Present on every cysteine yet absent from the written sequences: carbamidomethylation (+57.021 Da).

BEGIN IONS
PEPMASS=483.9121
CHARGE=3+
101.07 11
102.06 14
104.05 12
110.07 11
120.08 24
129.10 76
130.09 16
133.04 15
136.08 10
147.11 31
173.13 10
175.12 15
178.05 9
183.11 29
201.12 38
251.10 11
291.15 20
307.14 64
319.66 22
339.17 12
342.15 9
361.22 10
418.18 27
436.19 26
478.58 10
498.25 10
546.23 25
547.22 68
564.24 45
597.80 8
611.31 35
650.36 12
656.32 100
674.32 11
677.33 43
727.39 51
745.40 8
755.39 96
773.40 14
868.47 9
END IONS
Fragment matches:
- 147.11: y1+ +K
- 307.14: y2+ +C
- 436.19: y3+ +E
- 564.24: y4+ +Q
- 677.33: y5+ +I
- 339.17: y5++
- 611.31: y10++
- 674.32: b6+
- 773.40: b7+ +V
- 129.10: y1-H2O+
- 130.09: y1-NH3+
- 418.18: y3-H2O+
- 546.23: y4-H2O+
- 547.22: y4-NH3+
- 342.15: b3-H2O+
- 498.25: b4-H2O+
- 656.32: b6-H2O+
- 755.39: b7-H2O+
- 868.47: b8-H2O+
- 102.06: a1+
- 201.12: a2+
- 745.40: a7+
- 101.07: imm Q
- 104.05: imm M
- 133.04: imm C(cam)
Interpretation: EVMRTGVIQECK (0.99)
Chemical formula: C59H104N18O20S2
Calculated monoisotopic mass: 1448.7116 Da
Matched intensity: 76%
Bonds covered: 7 of 11
Neutral mass: 1448.714 Da

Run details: Material from Arabidopsis thaliana was analysed. The instrument used was Q Exactive.